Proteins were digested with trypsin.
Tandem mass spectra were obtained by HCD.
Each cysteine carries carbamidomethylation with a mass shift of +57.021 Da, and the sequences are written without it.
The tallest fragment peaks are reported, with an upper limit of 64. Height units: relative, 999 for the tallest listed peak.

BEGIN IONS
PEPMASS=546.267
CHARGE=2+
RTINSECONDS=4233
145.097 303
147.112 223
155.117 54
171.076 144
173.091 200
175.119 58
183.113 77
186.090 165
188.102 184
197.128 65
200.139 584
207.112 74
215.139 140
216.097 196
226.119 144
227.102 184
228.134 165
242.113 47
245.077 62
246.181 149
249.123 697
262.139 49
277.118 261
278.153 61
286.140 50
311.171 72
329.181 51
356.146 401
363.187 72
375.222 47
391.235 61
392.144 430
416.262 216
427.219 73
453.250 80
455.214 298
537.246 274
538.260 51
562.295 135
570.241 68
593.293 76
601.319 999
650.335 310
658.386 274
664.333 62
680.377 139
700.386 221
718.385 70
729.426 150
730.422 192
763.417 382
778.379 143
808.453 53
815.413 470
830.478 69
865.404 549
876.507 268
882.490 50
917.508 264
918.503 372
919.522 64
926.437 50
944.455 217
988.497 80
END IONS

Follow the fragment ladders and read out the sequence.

With a charge of 2+, the precursor at m/z 546.267 amounts to 1090.519 Da as a neutral molecule.

y series from the C-terminal end, starting value H2O + H+ (19.018):
y1 147.112: +128.094 = K
y2 246.181: +99.069 = V
y3 375.222: +129.041 = E
y5 601.319: +226.097 = a gap (could be E + P, in either order)
y6 700.386: +99.067 = V
y7 815.413: +115.027 = D
y8 944.455: +129.042 = E
The last y ion falls 147.07 short of MH+, which corresponds to F

The b ladder begins at 1.007 (a proton) and is read from the N-terminus:
b2 277.118: +276.111 = a gap (could be E + F, in either order)
b3 392.144: +115.026 = D

These steps get as far as FEDV(226.097 Da)EVK, leaving the gaps open.

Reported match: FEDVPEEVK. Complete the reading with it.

226.097 = PE (calculated 226.095)
Whole peptide: calculated 1090.518 Da, measured 1090.519.

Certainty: 99%
Fragment ions: 601.32 y5, 249.12 a2, 815.41 y7, 392.14 b3, 356.15 internal-PEE, 455.21 internal-VPEE, 277.12 b2, 147.11 y1, 700.39 y6, 944.46 y8, 246.18 y2, 926.44 y8-H2O, 375.22 y3
Probable co-eluting peptide: TASTALEGIAR [z=2] - 173.09 b2, 175.12 y1, 416.26 y4, 658.39 y6, 729.43 y7, 917.51 y9